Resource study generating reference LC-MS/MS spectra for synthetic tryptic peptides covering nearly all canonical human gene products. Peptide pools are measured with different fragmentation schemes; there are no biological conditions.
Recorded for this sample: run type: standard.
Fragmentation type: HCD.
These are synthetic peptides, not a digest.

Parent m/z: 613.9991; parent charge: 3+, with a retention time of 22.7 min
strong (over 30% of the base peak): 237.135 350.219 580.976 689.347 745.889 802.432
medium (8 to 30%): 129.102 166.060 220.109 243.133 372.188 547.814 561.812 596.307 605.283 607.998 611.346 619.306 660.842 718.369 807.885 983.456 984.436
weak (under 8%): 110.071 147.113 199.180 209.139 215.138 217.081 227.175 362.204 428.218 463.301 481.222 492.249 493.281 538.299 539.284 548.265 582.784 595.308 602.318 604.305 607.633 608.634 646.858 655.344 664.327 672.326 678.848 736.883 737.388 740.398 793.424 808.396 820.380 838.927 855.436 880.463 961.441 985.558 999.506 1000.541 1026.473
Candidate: VHLIGHSLGAHVAGEAGSK (99%)
Chemical formula: C80H130N26O24
Calculated mass: 1838.9751 Da
Cleavages seen: 12 of 18
Order taken from the database: H6-L8, G9-A10, G14-E15, A16-S18
Ions assigned: 110.071 -> imm H | 129.102 -> y1-H2O | 147.113 -> y1 | 199.180 -> internal-LI-CO | 209.139 -> a2 | 227.175 -> internal-LI | 237.135 -> b2 | 350.219 -> b3 | 362.204 -> y4 | 428.218 -> y9++ | 463.301 -> b4 | 492.249 -> y11++ | 493.281 -> b10++ | 548.265 -> y6 | 561.812 -> b11++ | 580.976 -> y18+++ | 607.998 -> parent-H2O+++ | 611.346 -> b12++ | 619.306 -> y7 | 646.858 -> b13++ | 660.842 -> y14++ | 689.347 -> y15++ | 718.369 -> y8 | 736.883 -> y16-H2O++ | 737.388 -> y16-H2O++ isotope | 745.889 -> y16++ | 793.424 -> y17-H2O++ | 802.432 -> y17++ | 855.436 -> y9 | 985.558 -> b10